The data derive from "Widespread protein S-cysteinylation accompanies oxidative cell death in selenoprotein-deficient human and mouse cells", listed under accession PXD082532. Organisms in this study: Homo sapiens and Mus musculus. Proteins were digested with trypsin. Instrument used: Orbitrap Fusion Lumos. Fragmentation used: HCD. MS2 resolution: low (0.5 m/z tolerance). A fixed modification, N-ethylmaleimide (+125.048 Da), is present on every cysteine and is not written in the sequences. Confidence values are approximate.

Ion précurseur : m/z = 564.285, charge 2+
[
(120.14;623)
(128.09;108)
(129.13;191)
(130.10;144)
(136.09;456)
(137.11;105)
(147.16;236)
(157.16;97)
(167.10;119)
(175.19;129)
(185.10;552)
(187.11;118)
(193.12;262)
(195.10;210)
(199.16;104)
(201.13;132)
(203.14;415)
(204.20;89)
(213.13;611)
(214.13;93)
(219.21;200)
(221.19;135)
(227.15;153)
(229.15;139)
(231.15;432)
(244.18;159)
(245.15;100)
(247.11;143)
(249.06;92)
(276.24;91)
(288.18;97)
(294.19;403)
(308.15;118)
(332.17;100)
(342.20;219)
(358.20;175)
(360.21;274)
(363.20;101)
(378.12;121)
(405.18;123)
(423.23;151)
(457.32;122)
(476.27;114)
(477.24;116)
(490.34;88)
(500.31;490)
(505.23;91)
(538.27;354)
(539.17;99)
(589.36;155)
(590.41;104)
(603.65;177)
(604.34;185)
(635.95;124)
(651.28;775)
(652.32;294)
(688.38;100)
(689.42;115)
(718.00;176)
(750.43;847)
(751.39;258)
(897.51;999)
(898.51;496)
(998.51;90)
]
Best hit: (ac)-STFVLDEFK
Certainty: 0.80
Alternative assignments: another sequence or form - 0.20
Neutral mass: 1126.555 Da
Fragment matches:
[
(120.14;623) Imm-F
(128.09;108) ?
(129.13;191) y1-H2O
(130.10;144) ?
(136.09;456) ?
(137.11;105) ?
(147.16;236) y1
(157.16;97) ?
(167.10;119) ?
(175.19;129) ?
(185.10;552) ?
(187.11;118) ?
(193.12;262) ?
(195.10;210) ?
(199.16;104) ?
(201.13;132) ?
(203.14;415) a2
(204.20;89) ?
(213.13;611) b2-H2O
(214.13;93) ?
(219.21;200) ?
(221.19;135) ?
(227.15;153) ?
(229.15;139) ?
(231.15;432) b2
(244.18;159) ?
(245.15;100) ?
(247.11;143) ?
(249.06;92) ?
(276.24;91) y2-H2O
(288.18;97) ?
(294.19;403) y2
(308.15;118) ?
(332.17;100) ?
(342.20;219) ?
(358.20;175) ?
(360.21;274) b3-H2O
(363.20;101) ?
(378.12;121) b3
(405.18;123) ?
(423.23;151) y3
(457.32;122) ?
(476.27;114) ?
(477.24;116) b4
(490.34;88) ?
(500.31;490) ?
(505.23;91) ?
(538.27;354) y4
(539.17;99) y4 isotope
(589.36;155) ?
(590.41;104) ?
(603.65;177) ?
(604.34;185) ?
(635.95;124) ?
(651.28;775) y5
(652.32;294) y5 isotope
(688.38;100) ?
(689.42;115) ?
(718.00;176) ?
(750.43;847) y6
(751.39;258) y6 isotope
(897.51;999) y7
(898.51;496) y7 isotope
(998.51;90) y8
]